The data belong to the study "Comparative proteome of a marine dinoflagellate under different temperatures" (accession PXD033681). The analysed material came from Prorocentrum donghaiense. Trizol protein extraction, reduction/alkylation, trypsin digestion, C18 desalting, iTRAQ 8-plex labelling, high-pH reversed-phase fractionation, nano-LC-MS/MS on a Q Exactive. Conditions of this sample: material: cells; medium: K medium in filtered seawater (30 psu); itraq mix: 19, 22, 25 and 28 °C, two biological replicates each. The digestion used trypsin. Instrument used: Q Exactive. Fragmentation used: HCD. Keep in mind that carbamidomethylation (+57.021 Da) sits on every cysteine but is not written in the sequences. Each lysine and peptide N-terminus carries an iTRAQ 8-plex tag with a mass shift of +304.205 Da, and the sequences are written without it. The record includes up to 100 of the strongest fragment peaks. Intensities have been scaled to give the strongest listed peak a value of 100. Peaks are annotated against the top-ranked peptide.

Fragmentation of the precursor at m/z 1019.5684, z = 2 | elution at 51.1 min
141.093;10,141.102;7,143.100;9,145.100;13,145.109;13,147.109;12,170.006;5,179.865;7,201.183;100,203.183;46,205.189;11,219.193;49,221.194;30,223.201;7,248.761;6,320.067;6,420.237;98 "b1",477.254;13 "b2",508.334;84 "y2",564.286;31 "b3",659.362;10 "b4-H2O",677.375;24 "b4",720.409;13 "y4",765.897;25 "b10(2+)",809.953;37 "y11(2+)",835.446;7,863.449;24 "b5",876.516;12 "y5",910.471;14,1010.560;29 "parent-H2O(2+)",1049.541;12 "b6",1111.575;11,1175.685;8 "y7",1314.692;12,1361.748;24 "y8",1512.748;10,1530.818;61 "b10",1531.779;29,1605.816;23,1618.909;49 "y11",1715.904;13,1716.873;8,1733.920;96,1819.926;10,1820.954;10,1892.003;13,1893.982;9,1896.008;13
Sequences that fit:
* DGSLWWLRPDGK (confidence 99%)
Formula: C80[13C]14H144N24[15N]2O24
Calculated mass: 2037.1257 Da
Precursor mass error: -1.7 ppm
Matched intensity: 48%
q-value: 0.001
Neutral mass: 2037.122 Da